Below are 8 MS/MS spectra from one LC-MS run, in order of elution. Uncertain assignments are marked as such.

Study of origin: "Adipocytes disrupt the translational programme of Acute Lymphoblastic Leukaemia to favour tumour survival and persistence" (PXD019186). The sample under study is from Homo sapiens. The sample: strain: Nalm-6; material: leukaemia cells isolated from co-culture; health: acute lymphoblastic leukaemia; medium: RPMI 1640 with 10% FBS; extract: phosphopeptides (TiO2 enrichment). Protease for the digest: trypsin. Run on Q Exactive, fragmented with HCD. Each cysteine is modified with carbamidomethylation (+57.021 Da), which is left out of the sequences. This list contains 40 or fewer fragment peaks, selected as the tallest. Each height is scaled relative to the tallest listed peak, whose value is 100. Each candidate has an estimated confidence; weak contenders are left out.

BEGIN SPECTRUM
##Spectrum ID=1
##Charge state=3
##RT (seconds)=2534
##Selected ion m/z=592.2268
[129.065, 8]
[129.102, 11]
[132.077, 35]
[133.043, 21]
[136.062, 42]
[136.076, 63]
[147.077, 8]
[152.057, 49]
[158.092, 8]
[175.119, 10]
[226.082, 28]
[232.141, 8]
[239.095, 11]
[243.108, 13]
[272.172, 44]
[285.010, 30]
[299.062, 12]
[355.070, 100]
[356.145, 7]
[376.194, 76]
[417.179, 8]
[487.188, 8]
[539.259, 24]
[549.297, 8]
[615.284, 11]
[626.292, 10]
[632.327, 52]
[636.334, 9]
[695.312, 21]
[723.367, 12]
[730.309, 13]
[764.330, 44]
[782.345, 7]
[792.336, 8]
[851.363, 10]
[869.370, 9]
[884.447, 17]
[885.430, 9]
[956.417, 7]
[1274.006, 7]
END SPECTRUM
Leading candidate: NQGGYGGSSSSS[Phospho]SYGSGR (confidence 80%); else NQGGYGGSSSS[Phospho]SSYGSGR (confidence 10%); else NQGGYGGSSSSSS[Phospho]YGSGR (confidence 5%)
Too few site-determining ions to place the modification firmly.
Assigned peaks, taking the likeliest candidate: 136.076 -> imm. Y, 158.092 -> y1-NH3, 175.119 -> y1, 226.082 -> b2-NH3, 232.141 -> y2, 243.108 -> b2, 376.194 -> y4, 539.259 -> y5, 626.292 -> y6, 695.312 -> y7-H3PO4, 782.345 -> y8-H3PO4, 869.370 -> y9-H3PO4, 956.417 -> y10-H3PO4

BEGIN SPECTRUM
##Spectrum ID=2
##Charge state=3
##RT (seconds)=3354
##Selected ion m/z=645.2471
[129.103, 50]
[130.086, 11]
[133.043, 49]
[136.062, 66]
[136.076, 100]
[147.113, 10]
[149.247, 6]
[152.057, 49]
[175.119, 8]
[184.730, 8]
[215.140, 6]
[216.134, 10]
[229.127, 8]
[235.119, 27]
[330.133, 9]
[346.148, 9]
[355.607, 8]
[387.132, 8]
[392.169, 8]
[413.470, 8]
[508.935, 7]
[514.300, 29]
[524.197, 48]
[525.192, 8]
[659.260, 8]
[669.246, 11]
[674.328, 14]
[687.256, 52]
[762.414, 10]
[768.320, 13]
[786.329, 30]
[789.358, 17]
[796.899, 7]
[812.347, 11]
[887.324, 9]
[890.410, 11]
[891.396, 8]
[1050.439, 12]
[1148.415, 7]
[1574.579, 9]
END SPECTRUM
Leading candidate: HPECYVCTDCGT[Phospho]NLK (confidence 99%)
Elemental formula: C75H117N22O30PS3
Precursor error: -0.6 ppm
Assigned peaks: 129.103 -> y1-H2O, 130.086 -> y1-NH3, 133.043 -> imm. C(cam), 136.076 -> imm. Y, 147.113 -> y1, 235.119 -> b2, 346.148 -> b3-H2O, 387.132 -> internal PEC, 514.300 -> y5-H3PO4, 524.197 -> b4, 659.260 -> a5, 669.246 -> b5-H2O, 674.328 -> y6-H3PO4, 687.256 -> b5, 768.320 -> b6-H2O, 786.329 -> b6, 789.358 -> y7-H3PO4, 890.410 -> y8-H3PO4, 1050.439 -> y9-H3PO4, 1148.415 -> y9

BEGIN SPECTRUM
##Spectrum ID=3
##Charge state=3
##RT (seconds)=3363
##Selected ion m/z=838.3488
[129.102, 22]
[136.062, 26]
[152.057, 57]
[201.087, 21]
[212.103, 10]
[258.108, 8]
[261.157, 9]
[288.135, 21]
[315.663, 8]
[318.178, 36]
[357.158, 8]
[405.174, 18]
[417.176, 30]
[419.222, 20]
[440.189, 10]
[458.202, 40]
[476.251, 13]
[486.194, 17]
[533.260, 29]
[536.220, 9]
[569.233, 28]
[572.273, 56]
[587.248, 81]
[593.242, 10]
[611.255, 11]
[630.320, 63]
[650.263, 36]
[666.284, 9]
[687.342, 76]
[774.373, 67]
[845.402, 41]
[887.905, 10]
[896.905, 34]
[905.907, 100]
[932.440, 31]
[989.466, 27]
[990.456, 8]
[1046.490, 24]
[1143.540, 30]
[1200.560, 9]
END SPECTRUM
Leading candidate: TSS[Phospho]FAEPGGGGGGGGGGPGGSASGPGGTGGGK (confidence 50%); else TS[Phospho]SFAEPGGGGGGGGGGPGGSASGPGGTGGGK (confidence 40%); else T[Phospho]SSFAEPGGGGGGGGGGPGGSASGPGGTGGGK (confidence 10%)
Too few site-determining ions to place the modification firmly.
Assigned peaks, taking the likeliest candidate: 129.102 -> y1-H2O, 201.087 -> internal AE, 212.103 -> internal PGG, 258.108 -> b3-H3PO4, 261.157 -> y3, 315.663 -> y8²⁺, 318.178 -> y4, 405.174 -> b4-H3PO4, 419.222 -> y5, 476.251 -> y6, 533.260 -> y7, 572.273 -> y15²⁺, 630.320 -> y8, 687.342 -> y9, 774.373 -> y10, 845.402 -> y11, 896.905 -> y26-H2O²⁺, 905.907 -> y26²⁺, 932.440 -> y12, 989.466 -> y13, 1046.490 -> y14, 1143.540 -> y15, 1200.560 -> y16

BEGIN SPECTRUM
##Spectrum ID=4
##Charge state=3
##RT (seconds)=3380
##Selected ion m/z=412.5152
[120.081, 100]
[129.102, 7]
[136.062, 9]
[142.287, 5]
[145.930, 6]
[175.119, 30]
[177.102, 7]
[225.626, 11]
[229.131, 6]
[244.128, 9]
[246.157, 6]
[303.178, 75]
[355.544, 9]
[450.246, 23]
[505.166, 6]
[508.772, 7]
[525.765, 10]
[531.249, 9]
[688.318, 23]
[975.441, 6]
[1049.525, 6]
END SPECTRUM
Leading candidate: SNRFS[Phospho]GGFGAR (confidence 85%); else S[Phospho]NRFSGGFGAR (confidence 15%)
Too few site-determining ions to place the modification firmly.
Elemental formula: C49H75N18O18P
Precursor error: -0.5 ppm
Assigned peaks, taking the likeliest candidate: 120.081 -> imm. F, 175.119 -> y1, 225.626 -> y4²⁺, 229.131 -> y2-NH3, 246.157 -> y2, 303.178 -> y3, 450.246 -> y4, 525.765 -> y10-H3PO4²⁺, 688.318 -> b7-H3PO4

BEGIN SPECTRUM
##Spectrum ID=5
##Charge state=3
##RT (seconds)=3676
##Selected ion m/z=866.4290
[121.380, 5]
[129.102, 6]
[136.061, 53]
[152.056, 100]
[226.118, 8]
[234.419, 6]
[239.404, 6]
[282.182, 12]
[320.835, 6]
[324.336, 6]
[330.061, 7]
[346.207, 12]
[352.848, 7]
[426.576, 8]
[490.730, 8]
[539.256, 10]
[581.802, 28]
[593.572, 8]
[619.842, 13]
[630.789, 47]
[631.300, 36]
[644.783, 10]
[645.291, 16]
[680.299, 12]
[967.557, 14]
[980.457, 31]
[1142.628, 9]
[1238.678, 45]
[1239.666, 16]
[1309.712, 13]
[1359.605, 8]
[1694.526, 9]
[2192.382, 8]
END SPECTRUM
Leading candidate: TDSQSVRHS[Phospho]PIAPSSPSPQVLAQK (confidence 35%); else T[Phospho]DSQSVRHSPIAPSSPSPQVLAQK (confidence 25%); else TDS[Phospho]QSVRHSPIAPSSPSPQVLAQK (confidence 15%); else TDSQS[Phospho]VRHSPIAPSSPSPQVLAQK (confidence 10%)
Too few site-determining ions to place the modification firmly.
Assigned peaks, taking the likeliest candidate: 129.102 -> y1-H2O, 282.182 -> internal PIA, 346.207 -> y3, 490.730 -> b9-H3PO4²⁺, 539.256 -> b10-H3PO4²⁺, 619.842 -> y12²⁺, 644.783 -> b11²⁺, 680.299 -> b12²⁺, 967.557 -> y9, 980.457 -> b9-H3PO4, 1238.678 -> y12, 1309.712 -> y13, 1359.605 -> b12

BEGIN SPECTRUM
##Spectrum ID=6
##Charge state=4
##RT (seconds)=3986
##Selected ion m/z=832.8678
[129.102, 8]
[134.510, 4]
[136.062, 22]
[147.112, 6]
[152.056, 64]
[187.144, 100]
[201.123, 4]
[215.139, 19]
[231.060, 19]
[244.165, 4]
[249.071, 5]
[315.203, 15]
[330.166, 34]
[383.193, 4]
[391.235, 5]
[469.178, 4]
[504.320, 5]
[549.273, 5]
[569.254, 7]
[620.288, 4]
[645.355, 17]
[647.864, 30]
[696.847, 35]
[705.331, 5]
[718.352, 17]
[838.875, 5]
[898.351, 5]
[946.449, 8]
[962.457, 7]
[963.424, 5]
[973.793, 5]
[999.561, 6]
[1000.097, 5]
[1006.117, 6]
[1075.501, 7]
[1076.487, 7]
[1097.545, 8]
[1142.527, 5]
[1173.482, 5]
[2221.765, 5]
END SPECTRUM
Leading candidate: TIDLGAAAHYTGDKAS[Phospho]PDQNASTHT[Phospho]PQSSVK (confidence 35%); else TIDLGAAAHY[Phospho]TGDKASPDQNASTHT[Phospho]PQSSVK (confidence 5%); else TIDLGAAAHYT[Phospho]GDKASPDQNASTHT[Phospho]PQSSVK (confidence 5%)
Too few site-determining ions to place the modification firmly.
Assigned peaks, taking the likeliest candidate: 129.102 -> y1-H2O, 147.112 -> y1, 187.144 -> a2, 215.139 -> b2, 315.203 -> y3-H2O, 330.166 -> b3, 645.355 -> y6, 838.875 -> y15²⁺, 963.424 -> y8, 1076.487 -> y30³⁺

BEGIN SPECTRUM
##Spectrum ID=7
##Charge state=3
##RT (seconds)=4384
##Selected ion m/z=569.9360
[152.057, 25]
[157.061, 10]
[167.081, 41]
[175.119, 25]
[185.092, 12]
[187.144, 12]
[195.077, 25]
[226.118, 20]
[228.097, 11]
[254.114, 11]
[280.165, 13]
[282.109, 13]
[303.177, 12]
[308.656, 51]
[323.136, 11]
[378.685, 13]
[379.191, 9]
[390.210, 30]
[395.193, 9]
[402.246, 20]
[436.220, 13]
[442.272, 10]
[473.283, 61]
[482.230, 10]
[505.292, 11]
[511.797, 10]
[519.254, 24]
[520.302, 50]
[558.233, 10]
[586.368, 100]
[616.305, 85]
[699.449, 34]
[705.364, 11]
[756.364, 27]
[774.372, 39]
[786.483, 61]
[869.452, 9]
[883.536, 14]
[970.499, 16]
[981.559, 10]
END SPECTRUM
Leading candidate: ASSPSPLT[Phospho]IGTPESQR (confidence 40%); else ASS[Phospho]PSPLTIGTPESQR (confidence 20%); else ASSPS[Phospho]PLTIGTPESQR (confidence 15%); else ASSPSPLTIGT[Phospho]PESQR (confidence 10%)
Too few site-determining ions to place the modification firmly.
Assigned peaks, taking the likeliest candidate: 175.119 -> y1, 228.097 -> b3-H2O, 303.177 -> y2, 308.656 -> y5²⁺, 378.685 -> y7-H2O²⁺, 390.210 -> y3, 519.254 -> y4, 616.305 -> y5, 756.364 -> y7-H2O, 774.372 -> y7, 869.452 -> y8-H2O, 970.499 -> y9-H3PO4

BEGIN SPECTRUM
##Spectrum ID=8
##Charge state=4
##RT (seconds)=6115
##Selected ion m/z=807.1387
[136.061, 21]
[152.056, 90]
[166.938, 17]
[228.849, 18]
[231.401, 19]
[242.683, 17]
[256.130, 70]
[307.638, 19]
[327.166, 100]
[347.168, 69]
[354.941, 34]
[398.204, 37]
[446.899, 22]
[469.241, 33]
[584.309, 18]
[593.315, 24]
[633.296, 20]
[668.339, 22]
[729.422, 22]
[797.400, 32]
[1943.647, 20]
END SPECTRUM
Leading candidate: [Acetyl]-AAAAAAAGAAGSAAPAAAAGAPGSGGAPSGS[Phospho]QGVLIGDR (confidence 45%); else [Acetyl]-AAAAAAAGAAGSAAPAAAAGAPGSGGAPS[Phospho]GSQGVLIGDR (confidence 15%)
Too few site-determining ions to place the modification firmly.
Assigned peaks, taking the likeliest candidate: 256.130 -> b3, 327.166 -> b4, 347.168 -> y3, 398.204 -> b5, 469.241 -> b6, 584.309 -> y12-H3PO4²⁺, 633.296 -> y12²⁺, 668.339 -> b9, 729.422 -> y7, 797.400 -> y18-H3PO4²⁺